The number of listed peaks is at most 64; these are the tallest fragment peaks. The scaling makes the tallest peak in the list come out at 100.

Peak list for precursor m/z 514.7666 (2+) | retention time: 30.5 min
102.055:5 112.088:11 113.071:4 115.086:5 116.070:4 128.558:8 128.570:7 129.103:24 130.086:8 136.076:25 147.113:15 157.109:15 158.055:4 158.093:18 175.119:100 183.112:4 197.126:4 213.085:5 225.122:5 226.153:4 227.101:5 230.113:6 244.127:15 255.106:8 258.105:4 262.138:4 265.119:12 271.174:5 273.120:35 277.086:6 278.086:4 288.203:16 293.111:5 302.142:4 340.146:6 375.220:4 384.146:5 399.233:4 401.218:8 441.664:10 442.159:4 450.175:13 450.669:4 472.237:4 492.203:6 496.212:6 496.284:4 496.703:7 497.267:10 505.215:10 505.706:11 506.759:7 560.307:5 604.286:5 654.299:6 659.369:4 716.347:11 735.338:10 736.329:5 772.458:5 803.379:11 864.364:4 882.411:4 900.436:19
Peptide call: KPSPEDLDK - 0.99
PTMs: none
Elemental formula: C44H73N11O17
Monoisotopic mass: 1027.5186 Da
Precursor mass error: +0.1 ppm
Share of listed intensity explained: 22%
Bonds covered: 6 of 8
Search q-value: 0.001
Peak assignments: 102.06: immonium E; 129.10: y1-H2O; 130.09: y1-NH3; 147.11: y1; 226.15: b2; 244.13: y2-H2O; 262.14: y2; 375.22: y3; 472.24: y4-H2O; 654.30: b6; 716.35: y6; 803.38: y7; 882.41: b8; 900.44: y8

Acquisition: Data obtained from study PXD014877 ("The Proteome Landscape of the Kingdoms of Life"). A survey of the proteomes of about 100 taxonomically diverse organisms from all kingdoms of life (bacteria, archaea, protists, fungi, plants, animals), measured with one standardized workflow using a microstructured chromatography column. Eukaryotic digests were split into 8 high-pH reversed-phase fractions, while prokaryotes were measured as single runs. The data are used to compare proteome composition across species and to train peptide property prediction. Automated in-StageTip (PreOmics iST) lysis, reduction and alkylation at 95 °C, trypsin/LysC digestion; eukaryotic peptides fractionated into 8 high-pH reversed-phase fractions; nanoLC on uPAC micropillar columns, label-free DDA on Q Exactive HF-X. Conditions of this sample: organism: Gallus gallus; fraction: high-pH fraction 7. Peptides were produced with trypsin as the protease. How were the ions fragmented? By HCD.